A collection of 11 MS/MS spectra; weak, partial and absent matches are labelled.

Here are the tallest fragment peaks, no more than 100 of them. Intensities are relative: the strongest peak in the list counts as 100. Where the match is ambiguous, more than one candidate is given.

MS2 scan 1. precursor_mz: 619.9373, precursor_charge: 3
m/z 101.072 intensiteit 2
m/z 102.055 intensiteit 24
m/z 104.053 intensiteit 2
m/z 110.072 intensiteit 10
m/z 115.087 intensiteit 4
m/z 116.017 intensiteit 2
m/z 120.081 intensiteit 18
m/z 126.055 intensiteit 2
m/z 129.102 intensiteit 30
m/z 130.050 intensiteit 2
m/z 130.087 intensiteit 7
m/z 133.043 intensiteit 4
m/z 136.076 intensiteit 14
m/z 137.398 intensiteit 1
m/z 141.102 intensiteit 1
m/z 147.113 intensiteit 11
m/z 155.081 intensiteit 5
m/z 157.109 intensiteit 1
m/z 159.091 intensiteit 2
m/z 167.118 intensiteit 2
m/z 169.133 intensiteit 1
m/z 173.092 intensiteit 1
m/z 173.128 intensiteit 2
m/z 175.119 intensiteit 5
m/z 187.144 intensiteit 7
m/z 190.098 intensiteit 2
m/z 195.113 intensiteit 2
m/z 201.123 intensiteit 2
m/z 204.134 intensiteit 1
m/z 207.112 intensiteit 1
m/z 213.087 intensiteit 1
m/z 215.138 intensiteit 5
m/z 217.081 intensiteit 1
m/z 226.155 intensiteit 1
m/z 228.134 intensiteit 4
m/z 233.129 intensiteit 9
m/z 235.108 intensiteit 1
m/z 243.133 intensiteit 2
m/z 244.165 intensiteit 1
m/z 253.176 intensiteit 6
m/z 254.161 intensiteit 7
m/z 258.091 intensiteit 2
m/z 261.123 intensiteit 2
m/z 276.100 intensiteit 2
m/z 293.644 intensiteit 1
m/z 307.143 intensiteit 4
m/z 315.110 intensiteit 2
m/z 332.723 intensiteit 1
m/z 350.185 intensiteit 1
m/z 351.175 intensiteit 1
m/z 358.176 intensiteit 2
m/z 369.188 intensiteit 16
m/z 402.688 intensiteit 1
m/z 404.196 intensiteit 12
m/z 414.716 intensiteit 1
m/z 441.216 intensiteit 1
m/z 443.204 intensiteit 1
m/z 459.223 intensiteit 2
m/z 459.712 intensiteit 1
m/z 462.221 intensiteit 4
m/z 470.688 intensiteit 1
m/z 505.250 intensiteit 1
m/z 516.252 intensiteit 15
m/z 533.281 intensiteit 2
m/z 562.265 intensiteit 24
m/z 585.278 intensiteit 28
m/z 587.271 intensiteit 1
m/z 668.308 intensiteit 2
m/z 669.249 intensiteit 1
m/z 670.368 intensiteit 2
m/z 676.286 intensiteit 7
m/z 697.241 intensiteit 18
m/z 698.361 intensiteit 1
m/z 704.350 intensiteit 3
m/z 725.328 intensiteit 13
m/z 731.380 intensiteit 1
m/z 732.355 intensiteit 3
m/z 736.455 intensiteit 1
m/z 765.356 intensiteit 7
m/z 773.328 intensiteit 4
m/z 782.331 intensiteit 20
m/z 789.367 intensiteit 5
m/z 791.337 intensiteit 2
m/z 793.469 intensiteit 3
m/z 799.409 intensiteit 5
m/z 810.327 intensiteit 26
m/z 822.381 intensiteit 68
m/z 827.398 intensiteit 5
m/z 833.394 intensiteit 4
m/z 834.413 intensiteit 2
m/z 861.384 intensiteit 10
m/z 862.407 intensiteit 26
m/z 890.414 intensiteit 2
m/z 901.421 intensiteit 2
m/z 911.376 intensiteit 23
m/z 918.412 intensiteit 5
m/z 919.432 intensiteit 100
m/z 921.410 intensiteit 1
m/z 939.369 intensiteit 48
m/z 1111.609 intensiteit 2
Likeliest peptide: FPSSQELEDASC(cam)C(cam)SLK, probability 90%
Molecular formula: C76H120N20O30S2; Species: Homo sapiens
Matched peaks: E immonium at 102.055; F immonium at 120.081; y1-H2O at 129.102; y1-NH3 at 130.087; C(cam) immonium at 133.043; y1 at 147.113; y8++ at 470.688; b6 at 676.286; b7 at 789.367; a8 at 890.414; b8 at 918.412

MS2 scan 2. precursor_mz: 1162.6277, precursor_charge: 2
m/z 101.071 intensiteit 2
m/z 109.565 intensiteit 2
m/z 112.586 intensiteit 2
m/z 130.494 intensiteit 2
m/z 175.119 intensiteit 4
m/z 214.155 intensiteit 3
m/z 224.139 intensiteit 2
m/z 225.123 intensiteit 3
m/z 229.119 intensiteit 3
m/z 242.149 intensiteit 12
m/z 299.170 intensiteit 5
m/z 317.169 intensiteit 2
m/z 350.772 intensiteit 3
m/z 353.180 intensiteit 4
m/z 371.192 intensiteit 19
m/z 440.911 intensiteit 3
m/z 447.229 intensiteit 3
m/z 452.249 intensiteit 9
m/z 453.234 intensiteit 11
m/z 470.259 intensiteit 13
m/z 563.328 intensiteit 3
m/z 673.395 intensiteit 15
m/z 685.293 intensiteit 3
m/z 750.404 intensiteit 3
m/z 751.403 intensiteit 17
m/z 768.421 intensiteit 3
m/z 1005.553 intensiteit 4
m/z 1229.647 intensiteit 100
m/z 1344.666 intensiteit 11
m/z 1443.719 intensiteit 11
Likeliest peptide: QLEVINAIVDPSGSLDLLTGNR, probability 90%
Molecular formula: C100H170N28O35; Species: Homo sapiens
Matched peaks: a1 at 101.071; y1 at 175.119; a2 at 214.155; b2-H2O at 224.139; b2-NH3 at 225.123; internal EV at 229.119; b2 at 242.149; internal INA at 299.170; b3-H2O at 353.180; b3 at 371.192; y4 at 447.229; b4-H2O at 452.249; b4-NH3 at 453.234; b4 at 470.259; y6 at 673.395; b7-H2O at 750.404; b7 at 768.421; y12 at 1229.647; y13 at 1344.666

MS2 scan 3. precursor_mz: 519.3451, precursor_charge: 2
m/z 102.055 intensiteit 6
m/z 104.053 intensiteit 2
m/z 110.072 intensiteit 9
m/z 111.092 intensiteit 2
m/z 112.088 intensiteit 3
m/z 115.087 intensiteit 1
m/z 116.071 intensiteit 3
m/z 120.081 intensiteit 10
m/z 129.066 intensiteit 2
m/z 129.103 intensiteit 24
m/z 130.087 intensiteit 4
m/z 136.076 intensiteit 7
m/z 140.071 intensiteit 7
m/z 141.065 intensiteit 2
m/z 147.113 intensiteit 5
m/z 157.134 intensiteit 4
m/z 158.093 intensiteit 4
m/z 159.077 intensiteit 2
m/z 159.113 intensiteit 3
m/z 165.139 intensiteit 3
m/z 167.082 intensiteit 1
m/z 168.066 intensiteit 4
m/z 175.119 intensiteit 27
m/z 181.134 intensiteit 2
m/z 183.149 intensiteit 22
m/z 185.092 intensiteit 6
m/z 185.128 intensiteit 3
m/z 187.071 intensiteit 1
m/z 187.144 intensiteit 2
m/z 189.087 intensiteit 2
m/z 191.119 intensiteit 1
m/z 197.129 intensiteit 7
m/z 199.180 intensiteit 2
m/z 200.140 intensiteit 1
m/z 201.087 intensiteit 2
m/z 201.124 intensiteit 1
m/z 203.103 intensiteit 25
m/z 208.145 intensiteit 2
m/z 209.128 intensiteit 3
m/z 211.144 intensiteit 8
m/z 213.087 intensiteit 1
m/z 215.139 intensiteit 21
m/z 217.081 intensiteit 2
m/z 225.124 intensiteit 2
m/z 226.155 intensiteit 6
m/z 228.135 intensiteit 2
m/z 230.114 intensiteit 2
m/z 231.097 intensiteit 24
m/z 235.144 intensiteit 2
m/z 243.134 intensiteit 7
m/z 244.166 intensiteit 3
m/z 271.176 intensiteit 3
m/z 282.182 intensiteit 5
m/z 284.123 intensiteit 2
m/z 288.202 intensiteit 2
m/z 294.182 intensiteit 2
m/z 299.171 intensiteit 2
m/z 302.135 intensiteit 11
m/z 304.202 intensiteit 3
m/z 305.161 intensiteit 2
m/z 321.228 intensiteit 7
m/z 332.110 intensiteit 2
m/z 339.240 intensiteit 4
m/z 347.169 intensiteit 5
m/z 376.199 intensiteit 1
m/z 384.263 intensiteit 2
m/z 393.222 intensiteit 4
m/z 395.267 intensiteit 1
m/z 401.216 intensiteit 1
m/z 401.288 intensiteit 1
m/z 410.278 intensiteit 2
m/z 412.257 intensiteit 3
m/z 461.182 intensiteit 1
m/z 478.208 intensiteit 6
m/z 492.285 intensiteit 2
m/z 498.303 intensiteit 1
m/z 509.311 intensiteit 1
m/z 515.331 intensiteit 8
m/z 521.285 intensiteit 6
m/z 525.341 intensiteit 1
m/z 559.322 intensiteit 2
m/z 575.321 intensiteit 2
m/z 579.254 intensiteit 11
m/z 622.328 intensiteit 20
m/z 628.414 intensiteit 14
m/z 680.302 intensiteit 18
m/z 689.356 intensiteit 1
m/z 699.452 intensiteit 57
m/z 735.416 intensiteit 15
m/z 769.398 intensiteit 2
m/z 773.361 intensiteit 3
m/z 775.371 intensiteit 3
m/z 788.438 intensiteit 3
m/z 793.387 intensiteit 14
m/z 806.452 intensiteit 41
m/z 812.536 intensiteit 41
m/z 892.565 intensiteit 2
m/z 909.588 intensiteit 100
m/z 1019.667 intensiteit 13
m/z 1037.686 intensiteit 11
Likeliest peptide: KPIALNIIR, probability 99%
Molecular formula: C48H88N14O11; Species: Homo sapiens
Matched peaks: R-NH3 immonium at 112.088; y1-NH3 at 158.093; y1 at 175.119; b4-NH3++ at 197.129; b2-H2O at 208.145; b2-NH3 at 209.128; b2 at 226.155; y2-NH3 at 271.176; internal PIA at 282.182; y2 at 288.202; internal ALN at 299.171; b3-H2O at 321.228; b3 at 339.240; y3-NH3 at 384.263; internal PIAL at 395.267; y3 at 401.288; b4 at 410.278; internal IALN at 412.257; y4-NH3 at 498.303; internal PIALN at 509.311; y4 at 515.331; y5 at 628.414; y6 at 699.452; y7 at 812.536; y8-NH3 at 892.565; y8 at 909.588; precursor at 1037.686

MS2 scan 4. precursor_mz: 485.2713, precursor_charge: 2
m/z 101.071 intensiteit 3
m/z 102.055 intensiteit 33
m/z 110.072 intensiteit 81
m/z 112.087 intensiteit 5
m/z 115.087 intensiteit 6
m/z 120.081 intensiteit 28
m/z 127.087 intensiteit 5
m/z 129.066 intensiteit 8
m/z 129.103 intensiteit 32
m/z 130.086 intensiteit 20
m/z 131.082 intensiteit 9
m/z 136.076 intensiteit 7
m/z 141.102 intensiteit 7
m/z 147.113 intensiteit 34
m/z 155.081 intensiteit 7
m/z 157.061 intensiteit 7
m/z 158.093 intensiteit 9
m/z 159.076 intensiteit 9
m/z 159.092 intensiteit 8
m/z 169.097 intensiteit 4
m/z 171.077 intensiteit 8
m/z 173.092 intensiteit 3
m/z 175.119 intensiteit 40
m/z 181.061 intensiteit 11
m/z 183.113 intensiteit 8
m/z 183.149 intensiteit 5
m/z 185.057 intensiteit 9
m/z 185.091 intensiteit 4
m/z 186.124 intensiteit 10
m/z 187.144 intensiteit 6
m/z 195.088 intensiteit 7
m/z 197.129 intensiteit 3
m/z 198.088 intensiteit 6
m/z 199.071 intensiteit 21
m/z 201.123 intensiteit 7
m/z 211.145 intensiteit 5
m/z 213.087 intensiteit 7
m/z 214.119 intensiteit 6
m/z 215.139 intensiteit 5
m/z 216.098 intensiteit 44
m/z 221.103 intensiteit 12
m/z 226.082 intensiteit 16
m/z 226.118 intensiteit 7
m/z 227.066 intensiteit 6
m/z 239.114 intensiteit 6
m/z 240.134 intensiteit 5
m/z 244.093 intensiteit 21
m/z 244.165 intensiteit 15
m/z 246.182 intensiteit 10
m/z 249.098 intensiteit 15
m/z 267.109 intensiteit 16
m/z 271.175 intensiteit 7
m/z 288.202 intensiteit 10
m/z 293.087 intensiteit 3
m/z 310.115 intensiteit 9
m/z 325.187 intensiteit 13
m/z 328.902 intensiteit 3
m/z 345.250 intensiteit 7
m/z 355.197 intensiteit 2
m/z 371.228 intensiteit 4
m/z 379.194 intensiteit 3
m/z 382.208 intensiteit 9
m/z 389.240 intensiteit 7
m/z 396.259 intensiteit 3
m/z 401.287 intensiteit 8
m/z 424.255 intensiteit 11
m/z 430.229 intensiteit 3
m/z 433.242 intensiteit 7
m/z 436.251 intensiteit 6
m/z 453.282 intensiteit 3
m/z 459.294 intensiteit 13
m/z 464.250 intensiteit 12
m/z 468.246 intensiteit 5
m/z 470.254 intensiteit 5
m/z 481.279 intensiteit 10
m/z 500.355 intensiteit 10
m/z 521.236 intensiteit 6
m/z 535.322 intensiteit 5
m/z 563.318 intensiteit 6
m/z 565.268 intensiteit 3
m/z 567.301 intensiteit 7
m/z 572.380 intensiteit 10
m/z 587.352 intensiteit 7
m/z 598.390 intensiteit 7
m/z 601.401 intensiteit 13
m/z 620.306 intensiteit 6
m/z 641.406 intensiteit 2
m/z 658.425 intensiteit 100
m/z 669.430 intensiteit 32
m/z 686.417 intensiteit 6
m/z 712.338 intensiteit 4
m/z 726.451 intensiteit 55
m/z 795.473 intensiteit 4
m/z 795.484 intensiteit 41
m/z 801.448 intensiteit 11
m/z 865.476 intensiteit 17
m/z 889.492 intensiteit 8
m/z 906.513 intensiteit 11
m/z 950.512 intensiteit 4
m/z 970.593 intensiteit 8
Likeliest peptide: NEGPLNVVK, probability 99%
Molecular formula: C42H72N12O14; Species: Homo sapiens
Matched peaks: E immonium at 102.055; y1-H2O at 129.103; y1-NH3 at 130.086; y1 at 147.113; a2 at 216.098; b2-H2O at 226.082; b2-NH3 at 227.066; b2 at 244.093; y2 at 246.182; internal PLN at 325.187; y3 at 345.250; internal GPLN at 382.208; internal PLNV at 424.255; y4 at 459.294; y5 at 572.380; y6 at 669.430; y7 at 726.451

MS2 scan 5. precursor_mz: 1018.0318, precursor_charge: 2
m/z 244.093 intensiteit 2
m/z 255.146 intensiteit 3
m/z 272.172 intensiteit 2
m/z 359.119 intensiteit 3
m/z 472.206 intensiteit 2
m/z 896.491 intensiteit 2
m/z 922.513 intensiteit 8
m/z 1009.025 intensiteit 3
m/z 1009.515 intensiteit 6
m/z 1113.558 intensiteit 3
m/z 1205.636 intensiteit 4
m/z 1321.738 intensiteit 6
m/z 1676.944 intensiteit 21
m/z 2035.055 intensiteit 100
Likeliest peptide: NEDLLEVGSRPGPASQLPR, probability 90%
Molecular formula: C86H143N27O30; Species: Homo sapiens
Matched peaks: b2 at 244.093; y2-NH3 at 255.146; y2 at 272.172; b3 at 359.119; b4 at 472.206; y17++ at 896.491; y9 at 922.513; precursor-H2O++ at 1009.025; precursor-NH3++ at 1009.515; b10 at 1113.558; y12-NH3 at 1205.636; y13 at 1321.738; y16 at 1676.944; precursor at 2035.055

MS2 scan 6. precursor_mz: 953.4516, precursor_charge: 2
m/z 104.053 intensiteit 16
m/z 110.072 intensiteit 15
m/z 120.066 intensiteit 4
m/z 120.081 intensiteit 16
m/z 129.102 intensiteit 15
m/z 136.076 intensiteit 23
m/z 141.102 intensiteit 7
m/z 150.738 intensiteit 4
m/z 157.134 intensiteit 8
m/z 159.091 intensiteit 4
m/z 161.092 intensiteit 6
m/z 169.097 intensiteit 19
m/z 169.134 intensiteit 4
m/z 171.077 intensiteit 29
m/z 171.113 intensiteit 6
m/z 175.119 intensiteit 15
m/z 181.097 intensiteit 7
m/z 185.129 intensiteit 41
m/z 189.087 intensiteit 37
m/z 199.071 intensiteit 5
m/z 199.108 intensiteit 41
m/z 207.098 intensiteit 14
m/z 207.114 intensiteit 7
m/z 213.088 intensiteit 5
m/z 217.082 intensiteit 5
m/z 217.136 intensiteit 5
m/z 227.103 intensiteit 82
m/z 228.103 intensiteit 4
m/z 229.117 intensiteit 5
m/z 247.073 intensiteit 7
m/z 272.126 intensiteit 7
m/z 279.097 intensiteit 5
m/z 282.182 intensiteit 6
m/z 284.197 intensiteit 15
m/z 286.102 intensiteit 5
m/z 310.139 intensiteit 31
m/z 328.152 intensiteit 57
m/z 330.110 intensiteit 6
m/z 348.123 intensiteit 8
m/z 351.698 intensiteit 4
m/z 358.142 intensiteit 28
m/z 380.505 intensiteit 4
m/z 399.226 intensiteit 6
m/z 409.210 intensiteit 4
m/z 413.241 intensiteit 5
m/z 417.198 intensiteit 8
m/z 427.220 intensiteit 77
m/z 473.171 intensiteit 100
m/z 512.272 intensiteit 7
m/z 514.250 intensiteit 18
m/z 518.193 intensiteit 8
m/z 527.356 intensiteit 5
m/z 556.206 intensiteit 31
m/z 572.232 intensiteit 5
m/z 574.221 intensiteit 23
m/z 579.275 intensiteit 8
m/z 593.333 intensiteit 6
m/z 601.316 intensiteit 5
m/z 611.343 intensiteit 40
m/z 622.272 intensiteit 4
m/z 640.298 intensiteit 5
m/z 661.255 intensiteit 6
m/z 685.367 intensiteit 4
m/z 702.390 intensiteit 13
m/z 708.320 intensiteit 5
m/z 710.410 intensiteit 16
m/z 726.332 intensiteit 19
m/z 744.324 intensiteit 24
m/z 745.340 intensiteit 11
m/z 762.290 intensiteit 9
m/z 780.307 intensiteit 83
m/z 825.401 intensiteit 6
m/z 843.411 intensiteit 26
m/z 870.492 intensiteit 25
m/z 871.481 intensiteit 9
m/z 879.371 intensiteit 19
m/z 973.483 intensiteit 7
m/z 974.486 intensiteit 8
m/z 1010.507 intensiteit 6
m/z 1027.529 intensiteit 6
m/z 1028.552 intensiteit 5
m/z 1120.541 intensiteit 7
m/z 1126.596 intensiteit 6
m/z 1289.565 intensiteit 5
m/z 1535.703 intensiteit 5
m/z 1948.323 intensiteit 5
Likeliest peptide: LAVPTEVSTEVPEMDTST, probability 90%
Molecular formula: C80H132N18O33S; Species: Homo sapiens
Matched peaks: M immonium at 104.053; y1 at 120.066; a2 at 157.134; b2 at 185.129; y2-H2O at 189.087; y2 at 207.098; b3 at 284.197; internal PTE-H2O at 310.139; internal PTE at 328.152; internal MDT-H2O at 330.110; internal MDT at 348.123; internal PEM at 358.142; internal TEVS at 417.198; internal VPTE at 427.220; internal PEMD at 473.171; internal PTEVS at 514.250; internal PEMDT at 574.221; b6-H2O at 593.333; b6 at 611.343; b7 at 710.410; y7-H2O at 762.290; y7 at 780.307; y8 at 879.371; b10 at 1027.529; b11 at 1126.596

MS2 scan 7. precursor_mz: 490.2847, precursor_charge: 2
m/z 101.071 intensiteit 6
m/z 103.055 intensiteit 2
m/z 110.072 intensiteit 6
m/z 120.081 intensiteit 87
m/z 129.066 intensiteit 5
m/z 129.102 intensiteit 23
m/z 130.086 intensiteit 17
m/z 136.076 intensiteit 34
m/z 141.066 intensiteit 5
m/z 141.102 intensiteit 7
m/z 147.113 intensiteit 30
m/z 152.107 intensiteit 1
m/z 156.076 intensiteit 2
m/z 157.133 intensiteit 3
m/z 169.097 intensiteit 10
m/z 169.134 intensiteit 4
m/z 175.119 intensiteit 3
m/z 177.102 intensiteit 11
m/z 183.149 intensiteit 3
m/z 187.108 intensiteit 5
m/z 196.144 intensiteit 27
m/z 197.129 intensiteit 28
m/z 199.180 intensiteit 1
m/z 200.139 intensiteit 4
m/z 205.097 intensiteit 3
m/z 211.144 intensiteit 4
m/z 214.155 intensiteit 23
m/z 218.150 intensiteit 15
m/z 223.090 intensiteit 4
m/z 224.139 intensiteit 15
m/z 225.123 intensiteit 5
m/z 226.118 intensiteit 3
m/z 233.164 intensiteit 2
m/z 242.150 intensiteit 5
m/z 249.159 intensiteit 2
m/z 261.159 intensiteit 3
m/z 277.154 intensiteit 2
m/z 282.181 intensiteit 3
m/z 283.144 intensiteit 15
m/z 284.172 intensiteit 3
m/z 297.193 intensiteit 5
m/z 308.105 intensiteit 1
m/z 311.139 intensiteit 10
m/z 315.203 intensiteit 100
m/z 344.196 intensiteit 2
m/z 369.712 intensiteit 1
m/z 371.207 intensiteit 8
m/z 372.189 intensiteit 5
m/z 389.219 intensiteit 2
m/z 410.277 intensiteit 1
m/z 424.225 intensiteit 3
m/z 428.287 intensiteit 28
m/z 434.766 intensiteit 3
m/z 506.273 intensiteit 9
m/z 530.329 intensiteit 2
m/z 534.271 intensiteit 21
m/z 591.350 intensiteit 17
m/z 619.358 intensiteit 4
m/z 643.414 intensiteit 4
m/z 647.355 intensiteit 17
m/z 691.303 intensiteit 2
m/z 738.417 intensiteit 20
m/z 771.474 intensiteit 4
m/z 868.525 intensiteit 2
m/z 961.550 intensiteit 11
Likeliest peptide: QLFYLPAK, probability 99%
Molecular formula: C49H74N10O11; Species: Homo sapiens
Matched peaks: a1 at 101.071; F immonium at 120.081; y1-H2O at 129.102; y1-NH3 at 130.086; Y immonium at 136.076; internal PA-CO at 141.102; y1 at 147.113; internal PA at 169.097; internal LP-CO at 183.149; y2-H2O at 200.139; internal LP at 211.144; a2 at 214.155; y2 at 218.150; b2-H2O at 224.139; b2-NH3 at 225.123; internal LF-CO at 233.164; b2 at 242.150; internal YL-CO at 249.159; internal LF at 261.159; internal YL at 277.154; internal LPA at 282.181; internal FY-CO at 283.144; y3-H2O at 297.193; internal FY at 311.139; y3 at 315.203; y6++ at 369.712; b3-H2O at 371.207; b3-NH3 at 372.189; b3 at 389.219; y4-H2O at 410.277; internal LFY at 424.225; y4 at 428.287; b4-H2O at 534.271; y5 at 591.350; b5-H2O at 647.355; y6 at 738.417

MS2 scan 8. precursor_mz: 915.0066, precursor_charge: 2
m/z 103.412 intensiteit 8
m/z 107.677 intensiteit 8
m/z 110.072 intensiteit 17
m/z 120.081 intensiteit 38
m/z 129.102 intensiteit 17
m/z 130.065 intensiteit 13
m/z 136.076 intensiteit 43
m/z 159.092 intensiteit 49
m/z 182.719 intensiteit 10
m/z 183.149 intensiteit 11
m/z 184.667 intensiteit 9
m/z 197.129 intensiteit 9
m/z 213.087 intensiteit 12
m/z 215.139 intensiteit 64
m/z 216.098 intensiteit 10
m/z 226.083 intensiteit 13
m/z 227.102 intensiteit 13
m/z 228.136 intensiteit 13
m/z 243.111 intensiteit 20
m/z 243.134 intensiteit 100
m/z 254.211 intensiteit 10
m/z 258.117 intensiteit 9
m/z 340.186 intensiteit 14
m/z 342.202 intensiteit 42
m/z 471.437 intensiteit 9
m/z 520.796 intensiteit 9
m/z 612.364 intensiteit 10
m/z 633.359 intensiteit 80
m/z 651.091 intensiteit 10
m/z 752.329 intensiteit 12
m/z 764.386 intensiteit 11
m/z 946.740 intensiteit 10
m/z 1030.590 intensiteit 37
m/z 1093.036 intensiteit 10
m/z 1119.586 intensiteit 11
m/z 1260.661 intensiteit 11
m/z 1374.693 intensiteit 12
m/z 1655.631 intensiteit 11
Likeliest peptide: ELVLNTEGINLPELFK, probability 90%
Molecular formula: C84H137N19O26; Species: Homo sapiens
Matched peaks: F immonium at 120.081; y1-H2O at 129.102; a2 at 215.139; internal NT at 216.098; internal PE at 227.102; internal LN at 228.136; b2 at 243.134; internal LPE at 340.186; b3 at 342.202; y5 at 633.359; y9 at 1030.590

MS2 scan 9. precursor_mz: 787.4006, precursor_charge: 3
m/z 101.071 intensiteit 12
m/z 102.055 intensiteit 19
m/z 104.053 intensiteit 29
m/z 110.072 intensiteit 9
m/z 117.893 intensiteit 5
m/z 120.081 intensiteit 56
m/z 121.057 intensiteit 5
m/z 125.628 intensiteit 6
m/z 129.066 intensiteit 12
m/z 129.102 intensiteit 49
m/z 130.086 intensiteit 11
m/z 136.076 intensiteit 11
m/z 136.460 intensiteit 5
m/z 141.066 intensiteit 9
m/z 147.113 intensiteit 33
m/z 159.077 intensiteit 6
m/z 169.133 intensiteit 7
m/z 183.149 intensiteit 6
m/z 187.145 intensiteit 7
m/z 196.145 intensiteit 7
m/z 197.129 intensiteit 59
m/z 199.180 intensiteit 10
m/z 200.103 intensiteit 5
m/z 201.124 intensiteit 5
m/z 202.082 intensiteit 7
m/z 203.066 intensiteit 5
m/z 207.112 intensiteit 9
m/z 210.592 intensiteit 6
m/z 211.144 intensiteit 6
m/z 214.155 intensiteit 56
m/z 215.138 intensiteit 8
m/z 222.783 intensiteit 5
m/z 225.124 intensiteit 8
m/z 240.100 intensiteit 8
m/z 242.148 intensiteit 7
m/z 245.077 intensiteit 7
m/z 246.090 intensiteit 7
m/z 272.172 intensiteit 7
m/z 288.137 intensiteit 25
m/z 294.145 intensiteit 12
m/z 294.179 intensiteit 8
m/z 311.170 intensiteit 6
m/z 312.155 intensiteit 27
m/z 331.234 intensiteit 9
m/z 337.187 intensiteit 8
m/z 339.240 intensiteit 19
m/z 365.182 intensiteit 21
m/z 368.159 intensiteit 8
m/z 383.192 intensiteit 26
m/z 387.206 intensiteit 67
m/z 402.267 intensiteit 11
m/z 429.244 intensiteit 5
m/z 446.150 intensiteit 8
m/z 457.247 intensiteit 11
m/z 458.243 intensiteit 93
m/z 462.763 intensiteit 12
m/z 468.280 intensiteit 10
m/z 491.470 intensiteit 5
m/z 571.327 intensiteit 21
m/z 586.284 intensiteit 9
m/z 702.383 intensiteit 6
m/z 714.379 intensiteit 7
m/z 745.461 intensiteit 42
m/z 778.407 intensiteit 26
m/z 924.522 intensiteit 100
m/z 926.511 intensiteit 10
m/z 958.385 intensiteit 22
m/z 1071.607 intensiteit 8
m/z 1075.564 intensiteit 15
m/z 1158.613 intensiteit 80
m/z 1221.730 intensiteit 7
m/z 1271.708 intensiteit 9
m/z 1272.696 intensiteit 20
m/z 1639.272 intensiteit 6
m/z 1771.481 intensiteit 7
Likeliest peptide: QLSAMNSDELISFPLKEYFK, probability 99%
Molecular formula: C108H166N24O33S; Species: Homo sapiens
Matched peaks: a1 at 101.071; E immonium at 102.055; M immonium at 104.053; F immonium at 120.081; y1-H2O at 129.102; y1-NH3 at 130.086; Y immonium at 136.076; internal SA-H2O at 141.066; y1 at 147.113; internal SA at 159.077; internal PL-CO at 183.149; internal LS at 201.124; internal NS at 202.082; internal SD at 203.066; internal PL at 211.144; a2 at 214.155; b2-NH3 at 225.124; b2 at 242.148; internal DE at 245.077; internal MN at 246.090; y2 at 294.179; b3-H2O at 311.170; b3-NH3 at 312.155; internal PLK at 339.240; b4-NH3 at 383.192; internal NSDE at 446.150; y3 at 457.247; y7++ at 462.763; internal PLKE at 468.280; y4 at 586.284; y5 at 714.379; y7 at 924.522; b9-H2O at 958.385; y8 at 1071.607; y9 at 1158.613; y10 at 1271.708

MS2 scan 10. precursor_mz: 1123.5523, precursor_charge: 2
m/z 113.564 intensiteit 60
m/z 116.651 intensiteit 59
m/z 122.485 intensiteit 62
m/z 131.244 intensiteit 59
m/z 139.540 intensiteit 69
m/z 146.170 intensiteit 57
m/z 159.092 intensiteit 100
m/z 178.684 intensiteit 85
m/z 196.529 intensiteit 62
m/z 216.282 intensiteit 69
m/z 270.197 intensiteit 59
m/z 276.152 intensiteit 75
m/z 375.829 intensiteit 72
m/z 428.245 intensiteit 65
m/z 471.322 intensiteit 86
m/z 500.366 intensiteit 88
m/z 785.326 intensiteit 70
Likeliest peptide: LRLEQQVEDLEC(cam)SLEQEK, probability 60%
Matched peaks: b2 at 270.197; y2 at 276.152

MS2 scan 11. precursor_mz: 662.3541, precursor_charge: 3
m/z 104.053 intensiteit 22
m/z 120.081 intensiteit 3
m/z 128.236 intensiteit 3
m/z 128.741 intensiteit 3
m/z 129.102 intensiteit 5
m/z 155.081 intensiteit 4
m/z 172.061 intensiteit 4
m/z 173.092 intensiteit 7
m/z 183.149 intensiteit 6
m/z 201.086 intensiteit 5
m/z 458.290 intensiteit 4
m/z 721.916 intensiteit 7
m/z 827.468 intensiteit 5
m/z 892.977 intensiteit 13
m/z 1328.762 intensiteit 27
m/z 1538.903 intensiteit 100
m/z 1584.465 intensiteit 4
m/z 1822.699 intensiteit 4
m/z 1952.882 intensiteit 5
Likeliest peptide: EAMDPIAELLSQLSGVRR, probability 60%
Matched peaks: M immonium at 104.053; a2 at 173.092; b2 at 201.086; y15++ at 827.468; y16++ at 892.977; y12 at 1328.762; y14 at 1538.903

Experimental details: The sample was taken from Homo sapiens. Digestion: trypsin. Instrument of acquisition: Q Exactive. Charge deconvolution was applied to those fragments whose charge was readable.